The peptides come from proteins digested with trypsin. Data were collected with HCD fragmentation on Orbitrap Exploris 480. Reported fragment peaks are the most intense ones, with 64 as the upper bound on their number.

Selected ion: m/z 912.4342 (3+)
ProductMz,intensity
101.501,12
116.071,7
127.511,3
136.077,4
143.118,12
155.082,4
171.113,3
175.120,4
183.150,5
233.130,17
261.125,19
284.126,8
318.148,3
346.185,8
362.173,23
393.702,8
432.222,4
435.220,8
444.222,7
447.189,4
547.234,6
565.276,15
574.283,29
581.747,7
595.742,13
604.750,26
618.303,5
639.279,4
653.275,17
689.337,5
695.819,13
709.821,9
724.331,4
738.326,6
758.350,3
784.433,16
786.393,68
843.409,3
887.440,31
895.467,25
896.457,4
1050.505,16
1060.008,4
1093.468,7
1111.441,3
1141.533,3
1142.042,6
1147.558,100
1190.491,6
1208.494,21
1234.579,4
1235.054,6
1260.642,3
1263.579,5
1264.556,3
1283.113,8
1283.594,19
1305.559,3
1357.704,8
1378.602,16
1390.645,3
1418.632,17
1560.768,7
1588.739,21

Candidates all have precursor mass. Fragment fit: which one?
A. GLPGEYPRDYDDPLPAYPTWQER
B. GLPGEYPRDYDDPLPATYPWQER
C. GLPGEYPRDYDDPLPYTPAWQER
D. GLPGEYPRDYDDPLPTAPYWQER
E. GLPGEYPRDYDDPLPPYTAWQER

C (GLPGEYPRDYDDPLPYTPAWQER).

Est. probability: 99%
Peak labels: 136.077 [imm Y], 143.118 [a2], 155.082 [internal-PG], 171.113 [b2], 175.120 [y1], 233.130 [internal-YP-CO], 261.125 [internal-YP], 284.126 [internal-PGE], 362.173 [internal-PYT], 393.702 [y6²⁺], 432.222 [y3], 435.220 [y7-H2O²⁺], 444.222 [y7²⁺], 447.189 [internal-PGEY], 565.276 [y9-H2O²⁺], 574.283 [y9²⁺], 618.303 [y4], 689.337 [y5], 738.326 [b13²⁺], 786.393 [y6], 843.409 [b15²⁺], 887.440 [y7], 1050.505 [y8], 1060.008 [y17²⁺], 1141.533 [y18²⁺], 1142.042 [y18²⁺+i], 1147.558 [y9], 1234.579 [y20²⁺], 1260.642 [y10], 1263.579 [b11], 1357.704 [y11], 1378.602 [b12], 1588.739 [b14]